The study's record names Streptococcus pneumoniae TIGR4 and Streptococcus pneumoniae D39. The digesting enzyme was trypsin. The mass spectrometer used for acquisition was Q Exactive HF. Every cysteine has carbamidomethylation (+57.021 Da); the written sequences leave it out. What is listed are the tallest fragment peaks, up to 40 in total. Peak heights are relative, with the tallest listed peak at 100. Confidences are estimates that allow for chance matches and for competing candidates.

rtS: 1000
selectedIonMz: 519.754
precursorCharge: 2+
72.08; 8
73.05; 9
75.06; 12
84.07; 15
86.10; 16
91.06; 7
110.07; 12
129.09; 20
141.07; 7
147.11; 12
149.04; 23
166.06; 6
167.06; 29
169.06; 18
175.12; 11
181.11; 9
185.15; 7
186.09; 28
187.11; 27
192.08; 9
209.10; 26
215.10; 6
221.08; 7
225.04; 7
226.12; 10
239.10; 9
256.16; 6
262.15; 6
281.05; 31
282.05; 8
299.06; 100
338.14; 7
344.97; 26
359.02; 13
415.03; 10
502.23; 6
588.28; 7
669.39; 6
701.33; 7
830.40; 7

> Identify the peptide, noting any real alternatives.
AHELYYSR
ID confidence: 99%

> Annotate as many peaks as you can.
{"86.10": "L/I immonium", "110.07": "H immonium", "175.12": "y1", "181.11": "a2", "209.10": "b2", "226.12": "b4^2", "262.15": "y2", "338.14": "b3", "588.28": "y4", "830.40": "y6"}

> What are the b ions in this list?
b2, b3 and b4.

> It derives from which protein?
Peptidoglycan-N-acetylglucosamine deacetylase (pgdA, Q8DP63, Streptococcus pneumoniae), residues 454 to 461.

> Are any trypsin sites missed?
No missed cleavages.

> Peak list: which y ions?
y1, y2, y4 and y6.